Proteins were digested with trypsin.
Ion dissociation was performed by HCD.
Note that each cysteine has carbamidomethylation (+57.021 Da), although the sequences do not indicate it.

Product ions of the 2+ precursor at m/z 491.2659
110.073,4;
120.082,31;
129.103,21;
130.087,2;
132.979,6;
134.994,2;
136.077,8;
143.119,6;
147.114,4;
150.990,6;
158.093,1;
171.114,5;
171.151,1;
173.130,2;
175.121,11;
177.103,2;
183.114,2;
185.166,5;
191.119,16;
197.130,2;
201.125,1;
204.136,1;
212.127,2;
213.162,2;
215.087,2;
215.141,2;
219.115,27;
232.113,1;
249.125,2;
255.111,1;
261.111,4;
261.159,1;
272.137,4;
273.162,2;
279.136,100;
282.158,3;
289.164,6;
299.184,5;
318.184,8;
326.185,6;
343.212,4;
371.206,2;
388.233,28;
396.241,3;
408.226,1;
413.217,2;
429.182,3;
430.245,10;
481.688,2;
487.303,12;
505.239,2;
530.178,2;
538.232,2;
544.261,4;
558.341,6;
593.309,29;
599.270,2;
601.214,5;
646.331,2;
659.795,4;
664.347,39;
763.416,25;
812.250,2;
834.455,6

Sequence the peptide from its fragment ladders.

The 2+ precursor ion, m/z 491.2659, has neutral mass 980.517 Da.

y series, reading in from the C-terminus, initial value water plus a proton (19.018):
y1 175.121: +156.103 = R
y3 343.212: +168.091 = tentatively A + P, order unknown
y4 430.245: +87.033 = S
y5 593.309: +163.064 = Y
y6 664.347: +71.038 = A
y7 763.416: +99.069 = V
y8 834.455: +71.039 = A
MH+ minus the last y ion: 147.07 = F

b ladder, starting at 1.007 for a proton, read from the N-terminus:
b2 219.115: +218.108 = tentatively A + F, order unknown
b3 318.184: +99.069 = V

Combined: FAVAYS{168.091}R. These steps give only the mass of each gap.

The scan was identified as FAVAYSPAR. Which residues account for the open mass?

Gap 168.091 -> PA (168.090)
The peptide's calculated mass is 980.508 Da.

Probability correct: 99%
Assignments: {"120.08": "imm F", "136.08": "imm Y", "143.12": "internal AV-CO", "158.09": "y(1)-NH3+", "171.11": "internal AV", "175.12": "y(1)+", "191.12": "a(2)+", "219.12": "b(2)+", "318.18": "b(3)+", "326.19": "y(3)-NH3+", "343.21": "y(3)+", "413.22": "y(4)-NH3+", "430.25": "y(4)+", "593.31": "y(5)+", "646.33": "y(6)-H2O+", "664.35": "y(6)+", "763.42": "y(7)+", "834.46": "y(8)+"}